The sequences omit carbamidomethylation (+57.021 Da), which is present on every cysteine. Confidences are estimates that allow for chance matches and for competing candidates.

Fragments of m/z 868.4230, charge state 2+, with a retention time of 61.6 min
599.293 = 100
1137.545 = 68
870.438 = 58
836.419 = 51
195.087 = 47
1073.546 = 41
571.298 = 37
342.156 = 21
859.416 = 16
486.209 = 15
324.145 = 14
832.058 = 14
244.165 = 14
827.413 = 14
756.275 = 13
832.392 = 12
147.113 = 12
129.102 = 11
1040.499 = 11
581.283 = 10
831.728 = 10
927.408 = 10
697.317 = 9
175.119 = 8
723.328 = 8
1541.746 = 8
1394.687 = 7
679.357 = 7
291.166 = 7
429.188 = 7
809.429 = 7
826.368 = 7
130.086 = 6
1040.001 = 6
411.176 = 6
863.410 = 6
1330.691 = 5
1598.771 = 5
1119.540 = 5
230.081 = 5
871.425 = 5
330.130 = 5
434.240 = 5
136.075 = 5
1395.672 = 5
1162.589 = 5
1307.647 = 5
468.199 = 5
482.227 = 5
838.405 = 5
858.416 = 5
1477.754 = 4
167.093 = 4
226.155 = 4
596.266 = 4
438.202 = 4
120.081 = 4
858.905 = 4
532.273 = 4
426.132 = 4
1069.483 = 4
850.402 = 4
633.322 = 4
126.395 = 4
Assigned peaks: {"y1": 147.113, "y3": 291.166, "y4": 438.202, "y6": 596.266, "y7": 697.317, "y8": 826.368, "y9": 927.408, "y10": 1040.499, "y11": 1137.545, "y13": 1307.647, "y14": 1394.687, "y15": 1541.746, "y16": 1598.771, "b2": 195.087, "b3": 342.156, "b4": 429.188, "b5": 486.209, "b6": 599.293, "b8": 809.429, "y1-H2O": 129.102, "y1-NH3": 130.086, "y6-CH4SO": 532.273, "y7-CH4SO": 633.322, "y9-CH4SO": 863.410, "y11-CH4SO": 1073.546, "y11-H2O": 1119.540, "y14-CH4SO": 1330.691, "y15-CH4SO": 1477.754, "b3-H2O": 324.145, "b4-H2O": 411.176, "b5-H2O": 468.199, "b6-H2O": 581.283, "a2": 167.093, "a6": 571.298, "parent-CH4SO²⁺": 836.419, "parent-H2O²⁺": 859.416, "immonium F": 120.081}
Possible peptides: {"HGFSGIPITETGTM(ox)GSK": "99%"}
Formula: C74H118N20O26S | Monoisotopic mass: 1734.8247 Da | Mass error: +3.9 ppm | Bond coverage: 14 of 16 | Measured neutral mass: 1734.831 Da

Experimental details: Taxonomy: Homo sapiens. Conditions of this sample: strain: SUM159; material: cancer cells; resistance: MZ1-resistant; extract: total proteome. Protein digestion was performed with trypsin. The data were collected using HCD fragmentation.